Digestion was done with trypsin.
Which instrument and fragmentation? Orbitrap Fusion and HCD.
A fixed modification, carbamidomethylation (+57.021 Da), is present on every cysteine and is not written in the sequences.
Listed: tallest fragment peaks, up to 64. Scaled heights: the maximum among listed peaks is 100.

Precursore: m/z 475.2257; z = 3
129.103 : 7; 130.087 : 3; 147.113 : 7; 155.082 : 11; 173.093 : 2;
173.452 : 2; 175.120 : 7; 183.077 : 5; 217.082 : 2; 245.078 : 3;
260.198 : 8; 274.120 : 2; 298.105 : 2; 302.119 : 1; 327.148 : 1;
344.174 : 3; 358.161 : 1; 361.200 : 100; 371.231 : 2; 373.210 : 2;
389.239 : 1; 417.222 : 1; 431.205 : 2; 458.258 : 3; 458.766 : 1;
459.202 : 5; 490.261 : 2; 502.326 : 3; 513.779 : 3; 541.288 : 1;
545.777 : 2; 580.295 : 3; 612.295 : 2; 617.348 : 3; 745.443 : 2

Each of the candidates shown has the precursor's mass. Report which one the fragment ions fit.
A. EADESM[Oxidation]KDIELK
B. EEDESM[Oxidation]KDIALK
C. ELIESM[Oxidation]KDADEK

A: EADESM[Oxidation]KDIELK. Count of matched b and y ions: 8 for A, 2 for B and 1 for C.

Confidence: very strong
What each peak is: 129.10 -> y(1)-H2O, 130.09 -> y(1)-NH3, 147.11 -> y(1), 173.09 -> a(2), 183.08 -> b(2)-H2O, 260.20 -> y(2), 298.11 -> b(3)-H2O, 358.16 -> internal-DIE, 371.23 -> y(3)-H2O, 389.24 -> y(3), 458.26 -> y(8)-CH4SO++, 490.26 -> y(8)++, 502.33 -> y(4), 545.78 -> y(9)-H2O++, 580.30 -> y(10)-CH4SO++, 612.30 -> y(10)++, 617.35 -> y(5), 745.44 -> y(6)